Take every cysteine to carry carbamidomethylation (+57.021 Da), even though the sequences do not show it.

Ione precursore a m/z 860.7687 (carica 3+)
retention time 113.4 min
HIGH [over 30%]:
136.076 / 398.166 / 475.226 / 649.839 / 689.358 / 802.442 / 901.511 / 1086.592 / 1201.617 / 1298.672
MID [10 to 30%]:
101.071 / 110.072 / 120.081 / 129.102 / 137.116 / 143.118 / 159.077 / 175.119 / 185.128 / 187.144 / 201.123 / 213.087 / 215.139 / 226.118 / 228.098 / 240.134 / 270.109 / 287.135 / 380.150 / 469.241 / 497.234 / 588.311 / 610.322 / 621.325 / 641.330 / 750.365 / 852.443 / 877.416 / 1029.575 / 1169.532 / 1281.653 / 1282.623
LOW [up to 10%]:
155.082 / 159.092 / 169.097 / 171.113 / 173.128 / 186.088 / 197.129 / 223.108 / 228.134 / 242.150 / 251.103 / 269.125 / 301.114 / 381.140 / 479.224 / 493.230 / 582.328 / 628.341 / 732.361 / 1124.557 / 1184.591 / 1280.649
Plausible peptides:
1) ASSSSLEKSYELPDGQVITIGNER - 99%
Elemental formula: C109H178N30O42 | Calculated monoisotopic mass: 2579.2715 Da | Error: +4.9 ppm | Intensity explained: 76% | Residues the ladder does not order: A1-S2, S3-E11, G21-E23
Interpreted peaks: Q immonium = 101.07; Y immonium = 136.08; int IG-CO = 143.12; b2+ = 159.08; int IG = 171.11; int SL-CO = 173.13; y1+ = 175.12; int GQ = 186.09; int IT-CO = 187.14; int IT-H2O = 197.13; int SL = 201.12; int PD = 213.09; int IT = 215.14; int SY-CO = 223.11; b3-H2O+ = 228.10; int QV = 228.13; int SY = 251.10; int PDG = 270.11; y2-NH3+ = 287.14; int DGQ = 301.11; int PDGQ = 398.17; y4+ = 475.23; int SYEL = 493.23; int PDGQV = 497.23; y5+ = 588.31; int PDGQVI = 610.32; y12-NH3++ = 641.33; y12++ = 649.84; y6+ = 689.36; y7+ = 802.44; y8+ = 901.51; y9+ = 1029.58; y10+ = 1086.59; b11+ = 1169.53; y11-NH3+ = 1184.59; y11+ = 1201.62; y12-H2O+ = 1280.65; y12-NH3+ = 1281.65; b12+ = 1282.62; y12+ = 1298.67

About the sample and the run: Organism of origin: Homo sapiens. Experimental condition: material: breast tumour tissue (FFPE) spiked with super-SILAC mix. Fragmented by HCD.